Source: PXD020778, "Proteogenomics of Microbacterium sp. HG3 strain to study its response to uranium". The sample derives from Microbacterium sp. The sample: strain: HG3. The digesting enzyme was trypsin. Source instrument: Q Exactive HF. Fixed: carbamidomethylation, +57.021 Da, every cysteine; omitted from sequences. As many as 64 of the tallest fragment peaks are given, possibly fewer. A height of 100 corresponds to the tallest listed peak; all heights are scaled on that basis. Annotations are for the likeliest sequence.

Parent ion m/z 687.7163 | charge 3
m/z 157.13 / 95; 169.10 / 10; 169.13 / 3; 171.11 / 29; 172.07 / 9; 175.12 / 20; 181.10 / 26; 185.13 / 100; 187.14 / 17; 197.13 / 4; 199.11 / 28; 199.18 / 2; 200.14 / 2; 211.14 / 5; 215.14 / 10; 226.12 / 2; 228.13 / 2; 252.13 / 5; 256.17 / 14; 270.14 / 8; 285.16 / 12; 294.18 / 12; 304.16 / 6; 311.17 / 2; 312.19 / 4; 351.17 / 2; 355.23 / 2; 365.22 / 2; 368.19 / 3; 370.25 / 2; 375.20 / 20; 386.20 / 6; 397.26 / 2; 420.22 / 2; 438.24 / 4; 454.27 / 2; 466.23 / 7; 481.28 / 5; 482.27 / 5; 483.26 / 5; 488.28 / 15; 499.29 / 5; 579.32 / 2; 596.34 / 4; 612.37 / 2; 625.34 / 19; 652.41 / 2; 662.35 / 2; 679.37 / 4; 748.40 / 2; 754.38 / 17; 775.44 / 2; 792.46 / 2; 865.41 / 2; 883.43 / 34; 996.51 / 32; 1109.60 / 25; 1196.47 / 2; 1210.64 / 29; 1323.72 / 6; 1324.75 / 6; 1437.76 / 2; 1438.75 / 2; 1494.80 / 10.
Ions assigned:
m/z 157.13: a2
m/z 169.10: internal AP
m/z 171.11: internal LG
m/z 172.07: internal GN
m/z 175.12: y1
m/z 181.10: internal PT-H2O
m/z 185.13: b2
m/z 187.14: internal TL-CO
m/z 197.13: internal TL-H2O
m/z 199.11: internal PT
m/z 200.14: internal NL-CO
m/z 215.14: internal TL
m/z 228.13: internal NL
m/z 252.13: internal APT-H2O
m/z 256.17: b3
m/z 270.14: internal APT
m/z 285.16: internal LGN
m/z 294.18: internal PTL-H2O
m/z 304.16: y2
m/z 312.19: internal PTL
m/z 375.20: y3
m/z 386.20: internal TLGN
m/z 454.27: b5
m/z 483.26: internal PTLGN
m/z 488.28: y4
m/z 625.34: y5
m/z 754.38: y6
m/z 865.41: y7-H2O
m/z 883.43: y7
m/z 996.51: y8
m/z 1109.60: y9
m/z 1210.64: y10
m/z 1323.72: y11
m/z 1437.76: y12
m/z 1494.80: y13
What it could be:
1. ALAPTLGNLTLLEEHLAER (prob. 99%)
Mods: none
Formula: C91H153N25O29
Calculated monoisotopic mass: 2060.1266 Da
Precursor mass error: +0.2 ppm
Cleavages seen: 16 of 18
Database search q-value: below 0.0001
Measured neutral mass: 2060.127 Da
Order taken from the database: A1-L2, P4-T5